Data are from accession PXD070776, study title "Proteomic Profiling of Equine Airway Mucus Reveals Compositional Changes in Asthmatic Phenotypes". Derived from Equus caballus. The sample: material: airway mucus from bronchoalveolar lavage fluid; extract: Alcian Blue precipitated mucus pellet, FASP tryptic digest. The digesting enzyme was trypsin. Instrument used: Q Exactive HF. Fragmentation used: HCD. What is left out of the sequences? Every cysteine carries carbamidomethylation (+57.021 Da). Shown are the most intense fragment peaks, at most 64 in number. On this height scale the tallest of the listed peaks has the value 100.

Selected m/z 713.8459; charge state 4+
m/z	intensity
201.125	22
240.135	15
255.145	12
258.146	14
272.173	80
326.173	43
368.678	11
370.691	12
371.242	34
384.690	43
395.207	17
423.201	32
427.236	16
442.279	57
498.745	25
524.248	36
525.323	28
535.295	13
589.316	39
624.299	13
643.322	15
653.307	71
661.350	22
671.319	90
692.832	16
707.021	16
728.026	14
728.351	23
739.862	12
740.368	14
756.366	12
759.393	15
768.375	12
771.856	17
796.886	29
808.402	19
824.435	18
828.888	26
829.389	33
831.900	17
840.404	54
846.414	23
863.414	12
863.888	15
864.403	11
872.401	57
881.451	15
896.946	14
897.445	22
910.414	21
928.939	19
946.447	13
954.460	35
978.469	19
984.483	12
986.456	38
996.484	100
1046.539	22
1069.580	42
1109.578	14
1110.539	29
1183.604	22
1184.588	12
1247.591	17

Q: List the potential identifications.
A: GDIHTFPLDLSNSAHHSLSSM(+15.99)M(+15.99)AVPR (prob. 99%)

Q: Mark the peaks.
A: 996.484: b9, 671.319: b6, 272.173: y2, 653.307: b6-18, 442.279: y4, 872.401: y16(2+), 840.404: y16-64(2+), 326.173: int(PLD), 384.690: b7(2+), 589.316: y5, 986.456: y18(2+), 524.248: b5, 954.460: y18-64(2+), 371.242: y3, 829.389: y15(2+) M+1, 423.201: b4, 1110.539: y10, 796.886: y15-64(2+), 828.888: y15(2+), 498.745: b9(2+), 846.414: y8-64, 728.351: y13(2+), 1046.539: y10-64, 201.125: int(LS), 897.445: y17-64(2+) M+1, 910.414: y8, 928.939: y17(2+), 978.469: b9-18, 771.856: y14(2+), 1247.591: y11, 395.207: a4, 692.832: y12(2+), 643.322: a6, 881.451: b8, 863.888: y16-17(2+), 896.946: y17-64(2+), 728.026: y20(3+), 258.146: a3, 740.368: y14-64(2+) M+1, 1109.578: b10, 624.299: y11(2+), 863.414: b16-17(2+), 255.145: y2-17, 768.375: b7, 739.862: y14-64(2+), 368.678: y6(2+)